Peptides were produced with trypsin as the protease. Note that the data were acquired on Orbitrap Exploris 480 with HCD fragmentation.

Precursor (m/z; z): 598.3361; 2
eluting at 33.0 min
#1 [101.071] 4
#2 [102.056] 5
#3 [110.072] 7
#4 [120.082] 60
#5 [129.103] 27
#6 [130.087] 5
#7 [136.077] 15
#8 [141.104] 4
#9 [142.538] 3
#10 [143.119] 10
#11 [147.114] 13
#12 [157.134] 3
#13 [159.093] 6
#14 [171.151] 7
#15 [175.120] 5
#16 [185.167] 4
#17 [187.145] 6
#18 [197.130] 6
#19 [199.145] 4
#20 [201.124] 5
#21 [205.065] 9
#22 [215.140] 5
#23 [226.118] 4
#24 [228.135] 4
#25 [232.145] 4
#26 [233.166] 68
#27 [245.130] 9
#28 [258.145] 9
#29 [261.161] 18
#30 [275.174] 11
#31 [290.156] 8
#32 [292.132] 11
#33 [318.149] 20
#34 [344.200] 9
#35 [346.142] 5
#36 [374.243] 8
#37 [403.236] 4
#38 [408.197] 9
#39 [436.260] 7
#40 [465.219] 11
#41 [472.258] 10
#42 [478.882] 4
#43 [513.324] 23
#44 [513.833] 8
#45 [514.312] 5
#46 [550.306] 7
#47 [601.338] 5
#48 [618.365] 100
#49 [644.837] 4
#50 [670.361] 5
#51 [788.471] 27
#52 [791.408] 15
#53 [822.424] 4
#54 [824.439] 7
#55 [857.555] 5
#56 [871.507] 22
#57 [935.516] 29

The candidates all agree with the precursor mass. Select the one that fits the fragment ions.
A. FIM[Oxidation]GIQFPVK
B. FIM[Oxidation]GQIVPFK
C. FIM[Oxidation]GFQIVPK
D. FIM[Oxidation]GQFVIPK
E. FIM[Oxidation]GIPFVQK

The answer is E. Match counts for b and y ions: 7 for A, 6 for B, 6 for C, 6 for D and 10 for E.

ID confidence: confident
Ions assigned: 101.07 [Q immonium]; 120.08 [F immonium]; 129.10 [y(1)-H2O]; 130.09 [y(1)-NH3]; 147.11 [y(1)]; 205.07 [int(M[Oxidation]G)]; 228.14 [int(VQ)]; 233.17 [a(2)]; 245.13 [int(PF)]; 258.15 [y(2)-NH3]; 261.16 [b(2)]; 275.17 [y(2)]; 318.15 [int(IM[Oxidation]G)]; 344.20 [b(3)-CH4SO]; 374.24 [y(3)]; 408.20 [b(3)]; 465.22 [b(4)]; 472.26 [int(PFVQ)]; 601.34 [y(5)-NH3]; 618.37 [y(5)]; 788.47 [y(7)]; 822.42 [b(7)]; 871.51 [y(8)-CH4SO]; 935.52 [y(8)]